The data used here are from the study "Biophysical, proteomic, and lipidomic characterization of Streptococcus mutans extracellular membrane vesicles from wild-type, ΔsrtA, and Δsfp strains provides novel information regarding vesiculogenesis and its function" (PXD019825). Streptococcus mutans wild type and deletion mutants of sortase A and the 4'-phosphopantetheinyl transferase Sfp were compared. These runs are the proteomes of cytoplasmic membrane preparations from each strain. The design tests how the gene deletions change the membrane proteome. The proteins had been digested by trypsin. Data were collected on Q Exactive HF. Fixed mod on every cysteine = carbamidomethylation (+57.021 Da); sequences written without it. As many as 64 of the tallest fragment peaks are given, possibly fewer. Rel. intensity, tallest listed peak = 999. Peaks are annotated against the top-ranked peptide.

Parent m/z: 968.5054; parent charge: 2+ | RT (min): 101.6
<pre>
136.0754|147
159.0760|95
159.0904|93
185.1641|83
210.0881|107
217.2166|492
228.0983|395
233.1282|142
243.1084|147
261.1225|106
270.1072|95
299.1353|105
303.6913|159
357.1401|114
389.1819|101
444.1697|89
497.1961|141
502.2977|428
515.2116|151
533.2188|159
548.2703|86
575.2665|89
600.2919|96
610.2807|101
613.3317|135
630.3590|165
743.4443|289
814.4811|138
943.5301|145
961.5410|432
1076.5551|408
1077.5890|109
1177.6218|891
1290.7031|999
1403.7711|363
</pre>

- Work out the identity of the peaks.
  y4 502.2977
y5 630.3590
y6 743.4443
y7 814.4811
y8 961.5410
y9 1076.5551
y10 1177.6218
y11 1290.7031
y12 1403.7711
b2 159.0760
b6 533.2188
y5-NH3 613.3317
b3-H2O 228.0983
b4-H2O 299.1353
b6-H2O 515.2116
internal QN 243.1084

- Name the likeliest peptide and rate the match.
  - ASSASEIITDFALQNQLK (0.99)